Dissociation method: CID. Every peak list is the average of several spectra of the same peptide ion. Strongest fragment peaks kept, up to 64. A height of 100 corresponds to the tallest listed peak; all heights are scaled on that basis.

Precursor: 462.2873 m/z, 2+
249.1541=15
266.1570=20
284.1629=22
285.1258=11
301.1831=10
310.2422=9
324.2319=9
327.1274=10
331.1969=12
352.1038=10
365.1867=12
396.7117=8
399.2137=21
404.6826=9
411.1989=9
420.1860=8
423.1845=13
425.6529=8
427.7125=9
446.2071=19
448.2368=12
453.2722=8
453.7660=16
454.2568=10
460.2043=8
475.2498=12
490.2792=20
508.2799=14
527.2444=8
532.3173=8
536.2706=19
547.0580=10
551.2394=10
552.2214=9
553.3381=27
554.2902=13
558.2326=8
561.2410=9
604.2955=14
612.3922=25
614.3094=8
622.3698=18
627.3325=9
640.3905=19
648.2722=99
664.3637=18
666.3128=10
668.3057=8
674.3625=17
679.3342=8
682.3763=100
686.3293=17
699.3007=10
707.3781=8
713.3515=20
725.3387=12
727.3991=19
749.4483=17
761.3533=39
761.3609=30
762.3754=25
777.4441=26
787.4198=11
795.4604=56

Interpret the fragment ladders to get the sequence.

In neutral form, the 2+ precursor at m/z 462.2873 has a mass of 922.560 Da.

y-ion ladder, read starting at the C-terminus, from H2O plus a proton (19.018):
y2 284.1629: +265.1451 = a gap that fits H + K (order open)
y? 553.3381: +269.1752 = a gap that fits L/I + R (order open)
y? 682.3763: +129.0382 = E
y? 795.4604: +113.0841 = L/I
From the final y ion to the whole peptide (MH+): 128.11 = K

In the b series, reading runs from the N-terminus and begins at a proton (1.007):
b? 640.3905: +639.3832 = residues not identified by this step
b? 777.4441: +137.0536 = H
End of the b ladder to MH+ - H2O: 128.11 = K

These steps get as far as KLE[gap 269.1752]HK, leaving the gaps open. L = Leu or Ile.

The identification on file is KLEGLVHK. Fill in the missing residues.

269.1752 Da is GLV, whose residues add up to 269.174.
Total: 922.560 Da calculated, 922.560 Da from the precursor.

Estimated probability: 99%
Explained peaks: 266.1570 (y2-H2O), 284.1629 (y2), 399.2137 (internal-EGLV), 453.2722 (prec-H2O^2), 453.7660 (prec-NH3^2), 553.3381 (y5), 612.3922 (a6), 622.3698 (b6-H2O), 640.3905 (b6), 664.3637 (y6-H2O), 682.3763 (y6), 749.4483 (a7), 777.4441 (b7), 795.4604 (y7)